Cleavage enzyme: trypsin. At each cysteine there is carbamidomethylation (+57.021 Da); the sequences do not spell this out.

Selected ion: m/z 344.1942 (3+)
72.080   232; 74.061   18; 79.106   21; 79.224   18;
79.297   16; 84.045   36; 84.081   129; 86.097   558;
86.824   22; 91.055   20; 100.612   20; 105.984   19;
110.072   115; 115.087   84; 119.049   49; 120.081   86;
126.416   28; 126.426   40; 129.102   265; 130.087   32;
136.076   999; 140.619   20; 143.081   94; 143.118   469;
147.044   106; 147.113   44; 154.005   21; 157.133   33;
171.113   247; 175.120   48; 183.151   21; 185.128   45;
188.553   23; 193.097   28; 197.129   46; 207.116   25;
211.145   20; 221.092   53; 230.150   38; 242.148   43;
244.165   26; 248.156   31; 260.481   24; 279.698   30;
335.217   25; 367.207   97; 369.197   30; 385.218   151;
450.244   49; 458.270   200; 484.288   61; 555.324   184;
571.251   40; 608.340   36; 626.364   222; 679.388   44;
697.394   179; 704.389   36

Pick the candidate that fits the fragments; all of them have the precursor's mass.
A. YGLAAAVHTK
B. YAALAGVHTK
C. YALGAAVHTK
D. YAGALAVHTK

Option: A; peptide: YGLAAAVHTK. How many b and y ions does each candidate match? 9 for A, 5 for B, 7 for C and 6 for D.

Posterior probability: 99%
Labelled peaks:
m/z 72.080: imm(V)
m/z 74.061: y1++
m/z 84.081: imm(K-NH3)
m/z 86.097: imm(L/I)
m/z 110.072: imm(H)
m/z 115.087: AA-CO internal
m/z 129.102: y1-H2O
m/z 130.087: y1-NH3
m/z 136.076: imm(Y)
m/z 143.081: AA internal
m/z 143.118: GL-CO internal
m/z 147.113: y1
m/z 157.133: LA-CO internal
m/z 171.113: GL internal
m/z 185.128: LA internal
m/z 193.097: a2
m/z 221.092: b2
m/z 230.150: y2-H2O
m/z 242.148: GLA internal
m/z 248.156: y2
m/z 367.207: y3-H2O
m/z 385.218: y3
m/z 484.288: y4
m/z 555.324: y5
m/z 608.340: y6-H2O
m/z 626.364: y6
m/z 679.388: y7-H2O
m/z 697.394: y7